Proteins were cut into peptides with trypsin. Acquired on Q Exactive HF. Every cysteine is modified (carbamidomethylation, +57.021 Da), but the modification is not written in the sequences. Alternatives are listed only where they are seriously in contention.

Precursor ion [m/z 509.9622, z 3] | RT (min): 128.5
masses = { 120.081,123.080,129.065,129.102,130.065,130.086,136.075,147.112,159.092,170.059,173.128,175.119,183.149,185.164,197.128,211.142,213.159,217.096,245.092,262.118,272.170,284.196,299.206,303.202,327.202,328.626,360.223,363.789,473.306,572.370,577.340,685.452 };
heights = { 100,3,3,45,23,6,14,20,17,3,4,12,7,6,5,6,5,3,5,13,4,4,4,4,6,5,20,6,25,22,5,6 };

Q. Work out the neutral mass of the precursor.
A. 1526.865 Da, obtained as 3 × (m/z − 1.00728).

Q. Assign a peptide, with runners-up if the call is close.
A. FNPLWNALVLGGVK - 0.99

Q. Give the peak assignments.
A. 120.08 imm F, 129.10 y1-18, 130.09 y1-17, 147.11 y1, 159.09 imm W, 183.15 internal PL-28, 185.16 internal LV-28, 211.14 internal PL, 213.16 internal LV, 245.09 b2-17, 262.12 b2, 284.20 internal ALV, 303.20 y3, 327.20 internal VLGG, 360.22 y4, 473.31 y5, 572.37 y6, 685.45 y7